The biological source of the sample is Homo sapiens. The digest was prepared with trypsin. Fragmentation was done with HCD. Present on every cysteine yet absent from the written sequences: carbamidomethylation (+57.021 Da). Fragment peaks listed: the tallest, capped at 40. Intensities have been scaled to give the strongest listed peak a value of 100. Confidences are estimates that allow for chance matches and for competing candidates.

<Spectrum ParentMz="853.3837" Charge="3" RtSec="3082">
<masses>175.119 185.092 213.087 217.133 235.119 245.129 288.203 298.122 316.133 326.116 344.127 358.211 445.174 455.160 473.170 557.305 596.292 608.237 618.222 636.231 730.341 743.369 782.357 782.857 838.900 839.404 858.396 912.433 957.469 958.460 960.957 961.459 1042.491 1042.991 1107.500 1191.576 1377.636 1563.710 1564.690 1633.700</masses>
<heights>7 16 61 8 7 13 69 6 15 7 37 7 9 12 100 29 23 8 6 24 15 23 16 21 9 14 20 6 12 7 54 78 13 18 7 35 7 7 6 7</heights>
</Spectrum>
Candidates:
1. (+42.01)-DGMEYPFIGEGEPHVDGEPGDLR (confidence 0.90)
Mods: acetylation on the N-terminus | Formula: C111H160N28O40S | Theoretical neutral mass: 2557.1067 Da | Precursor error: +8.8 ppm | Protein's organism: Homo sapiens | Order not shown by the fragments: D1-E4, G9-E10, G11-E12, P13-H14, G17-E18, P19-D21
Assigned peaks: y1 (175.12), y2 (288.20), y5 (557.31), y7 (743.37), y8 (858.40), y9 (957.47), y11 (1191.58), y11++ (596.29), y13 (1377.64), y15 (1563.71), y15++ (782.36), y16++ (838.90), y17++ (912.43), y18++ (960.96), y19++ (1042.49), internal PFI (358.21), y15++ iso1 (782.86), y16++ iso1 (839.40), y18++ iso1 (961.46), y19++ iso1 (1042.99)